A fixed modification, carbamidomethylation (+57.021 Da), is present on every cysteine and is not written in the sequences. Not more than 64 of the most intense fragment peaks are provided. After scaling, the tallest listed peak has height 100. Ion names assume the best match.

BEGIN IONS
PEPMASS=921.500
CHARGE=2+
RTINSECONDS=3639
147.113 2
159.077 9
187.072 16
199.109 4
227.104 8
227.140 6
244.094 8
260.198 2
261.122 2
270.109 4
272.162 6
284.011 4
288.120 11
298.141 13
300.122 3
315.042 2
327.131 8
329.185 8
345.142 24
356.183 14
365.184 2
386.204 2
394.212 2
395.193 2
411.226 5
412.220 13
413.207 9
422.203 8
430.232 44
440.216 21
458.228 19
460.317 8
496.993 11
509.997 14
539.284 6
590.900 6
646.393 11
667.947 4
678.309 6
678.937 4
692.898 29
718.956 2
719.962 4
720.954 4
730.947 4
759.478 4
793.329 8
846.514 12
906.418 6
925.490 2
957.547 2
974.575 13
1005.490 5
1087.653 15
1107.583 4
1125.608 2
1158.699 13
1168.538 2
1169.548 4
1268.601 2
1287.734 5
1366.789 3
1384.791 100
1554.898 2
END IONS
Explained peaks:
y1 147.113
b2 159.077
internal-GE 187.072
internal-PE-28 199.109
internal-PE 227.104
internal-GEG 244.094
y2 260.198
b3-18 270.109
b3 288.120
internal-PEA 298.141
b4-18 327.131
internal-LQS 329.185
b4 345.142
internal-LPEA 411.226
a5 430.232
b5-18 440.216
b5 458.228
y4 460.317
internal-PEALQ 539.284
y5 646.393
y12(2+) 692.898
y6 759.478
y7 846.514
y8-17 957.547
y8 974.575
y9 1087.653
y10 1158.699
y11 1287.734
y12-18 1366.789
y12 1384.791
y14 1554.898
Candidate sequences:
#1 TGEGLPEALQSLWSLLK - probable
Mods: none; Theoretical neutral mass: 1840.9935 Da; Bonds covered: 14 of 16; Protein match: ADP-ribosylation factor-like protein 11 (ARL11, Q969Q4); Protein positions: 158-174; Neutral mass: 1840.985 Da; Order not fixed by the main ion series: T1-G2, S14-L15

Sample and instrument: Biological source: Homo sapiens. The method of fragmentation was HCD.